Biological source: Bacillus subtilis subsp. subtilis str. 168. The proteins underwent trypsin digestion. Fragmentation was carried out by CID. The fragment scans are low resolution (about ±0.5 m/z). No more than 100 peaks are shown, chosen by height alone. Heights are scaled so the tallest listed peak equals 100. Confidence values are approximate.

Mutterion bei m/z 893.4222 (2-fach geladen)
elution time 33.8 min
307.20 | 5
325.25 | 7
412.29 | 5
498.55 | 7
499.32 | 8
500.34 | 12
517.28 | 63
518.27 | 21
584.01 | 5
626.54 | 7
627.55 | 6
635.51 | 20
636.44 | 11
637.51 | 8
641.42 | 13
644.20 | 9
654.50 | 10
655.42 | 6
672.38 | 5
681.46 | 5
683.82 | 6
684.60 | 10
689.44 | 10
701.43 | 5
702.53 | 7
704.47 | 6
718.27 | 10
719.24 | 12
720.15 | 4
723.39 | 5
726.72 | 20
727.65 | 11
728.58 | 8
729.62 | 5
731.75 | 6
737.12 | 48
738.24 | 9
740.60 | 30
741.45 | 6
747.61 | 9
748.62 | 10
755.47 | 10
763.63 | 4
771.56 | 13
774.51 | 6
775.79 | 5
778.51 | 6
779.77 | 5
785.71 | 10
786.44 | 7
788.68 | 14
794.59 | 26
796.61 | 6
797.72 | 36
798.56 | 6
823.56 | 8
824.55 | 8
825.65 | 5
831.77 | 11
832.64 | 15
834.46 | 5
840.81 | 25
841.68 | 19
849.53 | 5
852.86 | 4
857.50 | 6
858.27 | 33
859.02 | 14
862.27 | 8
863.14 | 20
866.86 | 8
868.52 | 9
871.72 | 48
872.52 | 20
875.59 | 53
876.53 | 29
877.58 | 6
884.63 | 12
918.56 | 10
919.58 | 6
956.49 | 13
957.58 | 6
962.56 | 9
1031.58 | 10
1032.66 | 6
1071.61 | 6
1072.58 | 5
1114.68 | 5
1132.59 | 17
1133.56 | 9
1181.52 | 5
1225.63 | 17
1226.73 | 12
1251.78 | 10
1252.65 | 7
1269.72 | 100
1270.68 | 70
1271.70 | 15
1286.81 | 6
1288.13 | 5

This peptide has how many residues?
Length: 16 residues.

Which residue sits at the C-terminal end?
The residue is serine (S).

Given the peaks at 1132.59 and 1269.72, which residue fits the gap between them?
The gap is 137.13, which matches histidine (H), residue mass 137.06.

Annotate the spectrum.
307.20	y3 +NSS
517.28	y5 +PI
654.50	y6 +H
755.47	y7 +T
868.52	y8 +I
1286.81	y11 +FRD
644.20	y11^2
737.12	y13^2 +GE
794.59	y14^2 +D
500.34	b5
918.56	b8 +FRD
1031.58	b9 +I
1132.59	b10 +T
1269.72	b11 +H
740.60	b13^2 +PI
797.72	b14^2 +N
499.32	y5-H2O
786.44	b7-NH3
1114.68	b10-H2O
884.63	prec-H2O^2
518.27	y5 isotope
919.58	b8 isotope
1032.66	b9 isotope
1133.56	b10 isotope
1270.68	b11 isotope

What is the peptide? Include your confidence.
TPDGEFRDITHPINSS
Assignment confidence: 0.99
Could also be: nothing close

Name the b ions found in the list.
b5, b8, b9, b10, b11, b13 and b14.

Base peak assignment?
m/z 1269.72 is b11: the first 11 residues (TPDGEFRDITH), charge 1+.

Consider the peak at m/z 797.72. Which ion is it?
m/z 797.72 represents b14^2, namely the first 14 residues (TPDGEFRDITHPIN), charge 2+.